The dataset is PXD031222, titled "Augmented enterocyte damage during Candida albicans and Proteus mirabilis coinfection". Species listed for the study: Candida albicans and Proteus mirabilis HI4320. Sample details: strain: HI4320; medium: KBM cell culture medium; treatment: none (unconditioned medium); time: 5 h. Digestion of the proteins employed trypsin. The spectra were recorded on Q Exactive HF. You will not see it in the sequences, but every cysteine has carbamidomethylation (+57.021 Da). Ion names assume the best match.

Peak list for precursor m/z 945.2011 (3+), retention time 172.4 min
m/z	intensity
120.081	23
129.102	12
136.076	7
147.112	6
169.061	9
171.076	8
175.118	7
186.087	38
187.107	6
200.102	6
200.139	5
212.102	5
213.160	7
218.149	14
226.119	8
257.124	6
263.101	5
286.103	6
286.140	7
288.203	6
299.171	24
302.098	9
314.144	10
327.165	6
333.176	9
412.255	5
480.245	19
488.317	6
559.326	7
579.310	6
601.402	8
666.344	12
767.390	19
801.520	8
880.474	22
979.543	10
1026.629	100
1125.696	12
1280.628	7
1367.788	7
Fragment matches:
* 175.118 = y_1
* 288.203 = y_2
* 488.317 = y_4
* 601.402 = y_5
* 801.520 = y_7
* 1026.629 = y_9
* 1125.696 = y_10
* 1367.788 = y_12
* 186.087 = b_2
* 299.171 = b_3
* 412.255 = b_4
* 169.061 = b_2-NH3
* 187.107 = internal SV
* 200.102 = internal QA
* 213.160 = internal VL
* 226.119 = internal PQ
* 257.124 = internal QQ
* 314.144 = internal QAN
* 327.165 = internal PQT
Sequence: GQILQQAGTSVLAQANQVPQTVLSLLR
Confidence: fairly high, 90%
Molecular formula: C123H213N37O39
Theoretical neutral mass: 2832.5821 Da
Matched intensity: 57%
Cleavages seen: 11 of 26
Observed mass: 2832.581 Da